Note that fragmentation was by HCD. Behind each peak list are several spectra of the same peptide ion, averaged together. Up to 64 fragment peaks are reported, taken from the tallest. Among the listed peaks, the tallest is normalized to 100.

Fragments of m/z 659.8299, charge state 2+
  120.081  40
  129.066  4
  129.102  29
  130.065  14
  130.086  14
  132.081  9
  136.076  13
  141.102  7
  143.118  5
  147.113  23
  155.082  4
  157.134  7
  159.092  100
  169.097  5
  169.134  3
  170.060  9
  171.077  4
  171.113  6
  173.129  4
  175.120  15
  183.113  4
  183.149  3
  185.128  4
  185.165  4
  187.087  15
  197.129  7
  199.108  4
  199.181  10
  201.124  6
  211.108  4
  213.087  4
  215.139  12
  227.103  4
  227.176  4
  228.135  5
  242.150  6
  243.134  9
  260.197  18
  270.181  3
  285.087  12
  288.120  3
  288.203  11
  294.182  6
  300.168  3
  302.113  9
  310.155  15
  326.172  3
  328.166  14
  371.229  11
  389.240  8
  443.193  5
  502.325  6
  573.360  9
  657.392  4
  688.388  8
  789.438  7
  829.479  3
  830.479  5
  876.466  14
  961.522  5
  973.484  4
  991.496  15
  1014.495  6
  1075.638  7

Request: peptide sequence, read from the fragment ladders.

The 2+ precursor at m/z 659.8299 corresponds to a neutral mass of 1317.645 Da.

y series, read from the C-terminus, starting from water plus a proton (19.018):
y1 147.113: +128.095 = K
y2 260.197: +113.084 = L/I
y3 389.240: +129.043 = E
y4 502.325: +113.085 = L/I
y5 573.360: +71.035 = A
y6 688.388: +115.028 = D
y7 789.438: +101.050 = T
y8 876.466: +87.028 = S
y9 991.496: +115.030 = D
MH+ exceeds the last y ion by 327.16, corresponding to a gap that this step does not resolve

With a proton (1.007) as the starting point, the b ladder from the N-terminus reads:
b ion 328.166: +327.159 = a gap that this step does not resolve
b ion 443.193: +115.027 = D

So far the sequence reads {327.159}DSTDALELK, with masses in place of the unread parts. Leu and Ile weigh the same, so both are written L.

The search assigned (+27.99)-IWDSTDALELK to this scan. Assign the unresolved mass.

327.159 = (+27.99)-IW (calculated 327.158)
The peptide's calculated mass is 1317.645 Da.

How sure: confident
What each peak is: 129.102 -> y1-H2O, 130.086 -> y1-NH3, 147.113 -> y1, 157.134 -> AL-CO internal, 159.092 -> imm. W, 185.128 -> AL internal, 215.139 -> LE-CO internal, 243.134 -> LE internal, 260.197 -> y2, 288.120 -> TDA internal, 300.168 -> a2, 302.113 -> WD internal, 310.155 -> b2-H2O, 328.166 -> b2, 371.229 -> y3-H2O, 389.240 -> y3, 443.193 -> b3, 502.325 -> y4, 573.360 -> y5, 688.388 -> y6, 789.438 -> y7, 876.466 -> y8, 973.484 -> y9-H2O, 991.496 -> y9